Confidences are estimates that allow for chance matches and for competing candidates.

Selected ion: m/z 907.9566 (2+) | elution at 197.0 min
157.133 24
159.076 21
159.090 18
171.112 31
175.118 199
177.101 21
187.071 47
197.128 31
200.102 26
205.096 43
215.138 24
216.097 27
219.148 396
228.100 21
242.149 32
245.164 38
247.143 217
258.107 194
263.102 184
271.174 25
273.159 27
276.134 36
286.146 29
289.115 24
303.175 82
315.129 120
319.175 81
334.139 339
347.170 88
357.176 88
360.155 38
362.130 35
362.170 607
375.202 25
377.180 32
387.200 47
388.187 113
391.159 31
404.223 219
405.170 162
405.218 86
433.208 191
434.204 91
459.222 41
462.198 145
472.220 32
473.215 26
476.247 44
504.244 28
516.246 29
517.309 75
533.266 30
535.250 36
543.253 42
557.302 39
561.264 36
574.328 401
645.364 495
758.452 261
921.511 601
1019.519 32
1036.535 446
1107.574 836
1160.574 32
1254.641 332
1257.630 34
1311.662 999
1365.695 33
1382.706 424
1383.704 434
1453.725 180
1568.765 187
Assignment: VFDAAGFADYLAGLTQR - firm
PTMs: none
Chemical formula: C83H123N21O25
Mass error: -0.7 ppm
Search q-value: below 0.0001
Protein match: Enolase (eno, Q9HXZ5)
Protein's organism: Pseudomonas aeruginosa
Observed mass: 1813.899 Da
Residues whose order the peaks leave open: V1-F2
Interpreted peaks:
- 175.118: y1
- 303.175: y2
- 404.223: y3
- 517.309: y4
- 574.328: y5
- 645.364: y6
- 758.452: y7
- 921.511: y8
- 1036.535: y9
- 1107.574: y10
- 1254.641: y11
- 1311.662: y12
- 1382.706: y13
- 1453.725: y14
- 1568.765: y15
- 247.143: b2
- 362.170: b3
- 433.208: b4
- 504.244: b5
- 561.264: b6
- 286.146: y2-NH3
- 387.200: y3-NH3
- 557.302: y5-NH3
- 1019.519: y9-NH3
- 543.253: b6-H2O
- 219.148: a2
- 476.247: a5
- 533.266: a6
- 159.076: int DA-CO
- 171.112: int GL
- 177.101: int GF-CO
- 187.071: int DA
- 197.128: int LT-H2O
- 200.102: int AAG
- 205.096: int GF
- 215.138: int LT
- 242.149: int LAG
- 258.107: int DAA
- 263.102: int FD
- 276.134: int AGF
- 315.129: int DAAG
- 334.139: int FDA
- 347.170: int AAGF
- 391.159: int GFAD
- 1383.704: y13 isotope

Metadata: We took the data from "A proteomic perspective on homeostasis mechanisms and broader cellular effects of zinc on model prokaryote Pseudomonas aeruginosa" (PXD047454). The biological material was derived from Pseudomonas aeruginosa PAO1. Digestion: trypsin. Instrument | Q Exactive.